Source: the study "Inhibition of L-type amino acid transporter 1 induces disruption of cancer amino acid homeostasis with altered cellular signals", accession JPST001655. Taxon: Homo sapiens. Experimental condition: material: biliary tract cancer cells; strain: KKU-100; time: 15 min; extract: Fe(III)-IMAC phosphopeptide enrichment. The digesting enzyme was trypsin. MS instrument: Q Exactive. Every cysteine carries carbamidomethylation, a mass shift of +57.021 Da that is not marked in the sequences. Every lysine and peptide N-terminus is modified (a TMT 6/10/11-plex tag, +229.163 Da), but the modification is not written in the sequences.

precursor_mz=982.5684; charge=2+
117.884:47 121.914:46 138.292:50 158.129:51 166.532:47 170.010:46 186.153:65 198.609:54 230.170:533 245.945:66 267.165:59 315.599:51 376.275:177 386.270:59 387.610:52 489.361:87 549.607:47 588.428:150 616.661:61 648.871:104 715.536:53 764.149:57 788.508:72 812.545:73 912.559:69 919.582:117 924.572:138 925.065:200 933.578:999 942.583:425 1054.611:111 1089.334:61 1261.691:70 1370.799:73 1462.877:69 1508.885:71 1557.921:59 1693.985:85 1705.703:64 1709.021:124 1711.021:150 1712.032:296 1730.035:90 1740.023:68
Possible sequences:
1. RKS[+79.9663]HEAEVLK | 0.99
Modified residues: phosphorylation on S3; Theoretical neutral mass: 1963.1224 Da; Mass error: -0.1 ppm; Intensity explained: 42%; Backbone bonds with an ion: 6 of 9; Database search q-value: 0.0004; Protein match: Stathmin (STMN1, P16949); Species: Homo sapiens
Identified fragments:
117.884 47 none
121.914 46 none
138.292 50 none
158.129 51 none
166.532 47 none
170.010 46 none
186.153 65 none
198.609 54 none
230.170 533 tag ion
245.945 66 none
267.165 59 none
315.599 51 none
376.275 177 y1
386.270 59 b1
387.610 52 none
489.361 87 y2
549.607 47 none
588.428 150 y3
616.661 61 none
648.871 104 none
715.536 53 a2
764.149 57 none
788.508 72 y5
812.545 73 b3-H3PO4
912.559 69 none
919.582 117 none
924.572 138 none
925.065 200 none
933.578 999 p-H3PO4++
942.583 425 none
1054.611 111 y7
1089.334 61 none
1261.691 70 none
1370.799 73 none
1462.877 69 none
1508.885 71 none
1557.921 59 none
1693.985 85 none
1705.703 64 none
1709.021 124 none
1711.021 150 none
1712.032 296 none
1730.035 90 none
1740.023 68 none